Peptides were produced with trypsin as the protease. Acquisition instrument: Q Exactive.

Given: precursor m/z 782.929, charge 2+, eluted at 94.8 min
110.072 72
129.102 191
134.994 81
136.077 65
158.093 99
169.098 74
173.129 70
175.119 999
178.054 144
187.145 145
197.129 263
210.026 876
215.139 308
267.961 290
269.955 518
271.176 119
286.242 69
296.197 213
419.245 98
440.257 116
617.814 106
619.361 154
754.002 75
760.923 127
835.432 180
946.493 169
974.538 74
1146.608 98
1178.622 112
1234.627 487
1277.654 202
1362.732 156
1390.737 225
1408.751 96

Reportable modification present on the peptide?
No, none.

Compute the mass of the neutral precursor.
The expression (m/z − 1.00728) × 2 evaluates to 1563.843 Da.

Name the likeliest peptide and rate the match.
LTVPYRSEVTMIR - confident

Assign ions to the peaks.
[(175.119, "y1"), (419.245, "y3"), (619.361, "y5"), (835.432, "y7"), (215.139, "b2"), (946.493, "b8"), (1146.608, "b10"), (1277.654, "b11"), (1390.737, "b12"), (158.093, "y1-NH3"), (271.176, "y2-NH3"), (1234.627, "y10-NH3"), (617.814, "y10-NH3(2+)"), (197.129, "b2-H2O"), (296.197, "b3-H2O"), (187.145, "a2"), (136.077, "immonium Y")]

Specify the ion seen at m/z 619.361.
The peak at m/z 619.361 is assigned to y5, which represents the last 5 residues (VTMIR), charge 1+.